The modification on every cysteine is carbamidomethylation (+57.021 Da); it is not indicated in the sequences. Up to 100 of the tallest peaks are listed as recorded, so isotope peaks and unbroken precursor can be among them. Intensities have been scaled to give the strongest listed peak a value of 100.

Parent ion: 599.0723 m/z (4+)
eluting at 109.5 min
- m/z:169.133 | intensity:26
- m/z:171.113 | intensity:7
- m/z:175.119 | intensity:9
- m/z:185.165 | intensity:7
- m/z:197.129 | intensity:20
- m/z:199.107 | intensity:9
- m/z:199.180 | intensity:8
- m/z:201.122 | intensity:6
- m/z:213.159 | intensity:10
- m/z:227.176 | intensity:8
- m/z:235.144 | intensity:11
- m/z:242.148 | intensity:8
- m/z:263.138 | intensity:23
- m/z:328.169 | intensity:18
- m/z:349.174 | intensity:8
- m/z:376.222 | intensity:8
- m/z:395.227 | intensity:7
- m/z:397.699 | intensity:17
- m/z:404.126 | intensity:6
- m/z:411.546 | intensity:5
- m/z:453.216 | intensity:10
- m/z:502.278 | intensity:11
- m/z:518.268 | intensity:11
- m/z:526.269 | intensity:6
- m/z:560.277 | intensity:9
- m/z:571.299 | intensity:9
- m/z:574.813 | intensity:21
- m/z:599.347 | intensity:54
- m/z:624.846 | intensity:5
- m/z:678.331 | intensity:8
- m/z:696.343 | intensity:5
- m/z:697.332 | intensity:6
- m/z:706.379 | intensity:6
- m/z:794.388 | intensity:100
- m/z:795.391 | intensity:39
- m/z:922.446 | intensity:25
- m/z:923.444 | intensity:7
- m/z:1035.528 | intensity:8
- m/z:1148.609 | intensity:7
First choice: GVPTPVMSTLYVLLQPHAQGER 90%
Monoisotopic mass: 2392.2573 Da; Matched intensity: 81%; Backbone bonds with an ion: 8 of 21; Protein match: 2-dehydropantoate 2-reductase (panE, Q1D7P9); Position in protein: 295-316
Fragment matches:
169.13 internal-VP-CO
171.11 internal-PT-CO
175.12 y1
185.17 internal-VL-CO
197.13 internal-VP
199.11 internal-PT
199.18 internal-LL-CO
213.16 internal-VL
227.18 internal-LL
235.14 internal-YV-CO
242.15 internal-LQ
263.14 internal-YV
328.17 internal-PVM
349.17 y6++
376.22 internal-LYV
395.23 internal-VPTP
397.70 y7++
453.22 y8-NH3++
518.27 y9++
526.27 internal-PTPVM
560.28 y5
571.30 y15+++
574.81 y10++
697.33 y6
794.39 y7
795.39 y7 isotope
922.45 y8
923.44 y8 isotope
1035.53 y9
1148.61 y10

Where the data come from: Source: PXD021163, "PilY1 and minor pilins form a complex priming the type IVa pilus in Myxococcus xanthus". The sample originates from Myxococcus xanthus DK 1622. Enzyme: trypsin. Run on Q Exactive.